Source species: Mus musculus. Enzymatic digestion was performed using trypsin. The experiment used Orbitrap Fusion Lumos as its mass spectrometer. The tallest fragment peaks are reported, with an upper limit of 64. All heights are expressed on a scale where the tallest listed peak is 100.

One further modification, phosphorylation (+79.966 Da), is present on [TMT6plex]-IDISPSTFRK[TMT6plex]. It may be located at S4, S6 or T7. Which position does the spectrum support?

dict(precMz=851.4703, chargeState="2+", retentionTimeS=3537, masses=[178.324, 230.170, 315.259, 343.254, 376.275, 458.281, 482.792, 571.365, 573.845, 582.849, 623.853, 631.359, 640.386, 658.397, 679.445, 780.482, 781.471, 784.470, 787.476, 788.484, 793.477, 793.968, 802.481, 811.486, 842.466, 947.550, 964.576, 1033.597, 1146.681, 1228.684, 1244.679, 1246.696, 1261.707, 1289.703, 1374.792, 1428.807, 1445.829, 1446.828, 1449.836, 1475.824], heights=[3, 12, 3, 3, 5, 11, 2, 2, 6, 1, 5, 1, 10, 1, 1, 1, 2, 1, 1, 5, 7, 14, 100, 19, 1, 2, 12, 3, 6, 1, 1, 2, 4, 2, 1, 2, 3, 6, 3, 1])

With the modification at S4, the peptide reads [TMT6plex]-IDIS[Phospho]PSTFRK[TMT6plex]. S4 accounts for y6++ at 482.792 and y6 at 964.576, which S6 cannot do. Fits S4, not T7: y6++ at 482.792 and y6 at 964.576.

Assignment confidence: 0.99
Fragment matches: 376.275 y1 | 679.445 y3 | 964.576 y6 | 482.792 y6++ | 343.254 b1 | 458.281 b2 | 571.365 b3 | 947.550 y6-NH3 | 1033.597 y7-H3PO4 | 1146.681 y8-H3PO4 | 573.845 y8-H3PO4++ | 1261.707 y9-H3PO4 | 631.359 y9-H3PO4++ | 640.386 b4-H3PO4 | 1228.684 b9-H3PO4 | 315.259 a1 | 802.481 prec-H3PO4++ | 842.466 prec-H2O++ | 230.170 whole tag